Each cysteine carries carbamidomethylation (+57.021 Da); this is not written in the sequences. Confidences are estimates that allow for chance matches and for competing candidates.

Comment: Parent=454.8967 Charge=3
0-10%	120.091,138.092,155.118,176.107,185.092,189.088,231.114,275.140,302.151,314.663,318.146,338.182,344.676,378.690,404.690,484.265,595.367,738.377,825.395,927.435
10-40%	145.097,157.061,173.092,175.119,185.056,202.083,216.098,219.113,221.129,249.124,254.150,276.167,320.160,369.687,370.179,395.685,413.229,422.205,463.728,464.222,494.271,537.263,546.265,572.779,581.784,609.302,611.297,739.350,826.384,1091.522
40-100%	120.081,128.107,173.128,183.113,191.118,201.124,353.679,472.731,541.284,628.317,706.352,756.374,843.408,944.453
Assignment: VTAFTSQSGAHTR
Estimated confidence: 99%
Mods: none; Molecular formula: C57H91N19O20; Intensity explained: 74%; Cleavages seen: 11 of 12; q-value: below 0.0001
Annotation: {"175.12": "y1", "276.17": "y2", "413.23": "y3", "484.27": "y4", "541.28": "y5", "628.32": "y6", "314.66": "y6++", "756.37": "y7", "378.69": "y7++", "843.41": "y8", "422.21": "y8++", "944.45": "y9", "472.73": "y9++", "1091.52": "y10", "546.27": "y10++", "581.78": "y11++", "201.12": "b2", "739.35": "y7-NH3", "369.69": "y7-H2O++", "370.18": "y7-NH3++", "825.40": "y8-H2O", "826.38": "y8-NH3", "927.44": "y9-NH3", "463.73": "y9-H2O++", "464.22": "y9-NH3++", "537.26": "y10-H2O++", "572.78": "y11-H2O++", "183.11": "b2-H2O", "254.15": "b3-H2O", "173.13": "a2", "145.10": "int TA-CO", "173.09": "int TA", "189.09": "int TS", "191.12": "int AF-CO", "216.10": "int SQ", "219.11": "int AF", "221.13": "int FT-CO", "231.11": "int FT-H2O", "249.12": "int FT", "302.15": "int TAF-H2O", "320.16": "int TAF", "120.08": "imm(F)"}

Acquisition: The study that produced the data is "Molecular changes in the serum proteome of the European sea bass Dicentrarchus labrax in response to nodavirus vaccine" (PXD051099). Derived from Dicentrarchus labrax. The sample: material: blood serum. The enzyme used for digestion was trypsin. Instrument: Orbitrap Exploris 480.